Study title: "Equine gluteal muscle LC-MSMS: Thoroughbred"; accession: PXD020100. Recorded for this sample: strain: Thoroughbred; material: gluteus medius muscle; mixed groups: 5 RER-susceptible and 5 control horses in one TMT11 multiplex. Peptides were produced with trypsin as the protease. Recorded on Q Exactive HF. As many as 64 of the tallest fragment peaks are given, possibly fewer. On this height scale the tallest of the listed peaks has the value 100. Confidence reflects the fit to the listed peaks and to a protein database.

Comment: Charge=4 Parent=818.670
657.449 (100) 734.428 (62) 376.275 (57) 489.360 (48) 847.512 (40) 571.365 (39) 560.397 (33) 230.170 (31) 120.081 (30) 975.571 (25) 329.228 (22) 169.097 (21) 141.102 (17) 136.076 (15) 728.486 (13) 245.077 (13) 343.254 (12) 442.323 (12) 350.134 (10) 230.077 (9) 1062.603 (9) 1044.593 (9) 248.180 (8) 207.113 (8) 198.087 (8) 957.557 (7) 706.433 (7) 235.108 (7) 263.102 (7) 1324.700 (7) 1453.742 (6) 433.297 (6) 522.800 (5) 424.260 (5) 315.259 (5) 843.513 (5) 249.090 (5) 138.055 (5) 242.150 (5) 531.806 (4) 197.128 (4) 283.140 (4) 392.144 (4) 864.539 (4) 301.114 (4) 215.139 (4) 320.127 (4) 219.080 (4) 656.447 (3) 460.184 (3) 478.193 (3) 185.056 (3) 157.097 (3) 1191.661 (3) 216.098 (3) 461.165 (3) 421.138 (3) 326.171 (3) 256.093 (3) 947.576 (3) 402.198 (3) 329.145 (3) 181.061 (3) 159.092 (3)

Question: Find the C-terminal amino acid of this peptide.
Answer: K, lysine.

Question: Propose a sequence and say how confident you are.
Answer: [TMT6plex]-IVEYLQSFDEITAM[Oxidation]TGDGVNDAPALK[TMT6plex] (confidence 0.99)

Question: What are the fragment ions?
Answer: y4 = 657.45, b4 = 734.43, y1 = 376.28, y2 = 489.36, b5 = 847.51, b3 = 571.37, y3 = 560.40, intact tag = 230.17, imm F = 120.08, b6 = 975.57, y4++ = 329.23, internal AP = 169.10, internal AP-CO = 141.10, imm Y = 136.08, y5 = 728.49, internal DE = 245.08, b1 = 343.25, b2 = 442.32, internal SFD = 350.13, internal ND = 230.08, b7 = 1062.60, b7-H2O = 1044.59, internal SF-CO = 207.11, internal QS-H2O = 198.09, y7 = 957.56, a4 = 706.43, internal SF = 235.11, internal FD = 263.10, b9 = 1324.70, b10 = 1453.74, a1 = 315.26, y6 = 843.51, internal M[Oxidation]T = 249.09, internal LQ = 242.15, internal IT-H2O = 197.13, internal FDE = 392.14, internal NDA = 301.11, internal IT = 215.14, internal TAM[Oxidation] = 320.13, internal AM[Oxidation] = 219.08, internal QSFD = 478.19, internal GV = 157.10, b8-H2O = 1191.66, internal QS = 216.10, internal M[Oxidation]TGD = 421.14, a6 = 947.58, internal VND = 329.15

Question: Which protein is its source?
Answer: Calcium-transporting ATPase (ATP2A1, A0A5F5PZQ9), residues 686 to 711.

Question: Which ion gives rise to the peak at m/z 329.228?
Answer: That's y4++ at m/z 329.228, in other words the last 4 residues (PALK), charge 2+.

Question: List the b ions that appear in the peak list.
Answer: b1, b2, b3, b4, b5, b6, b7, b9 and b10.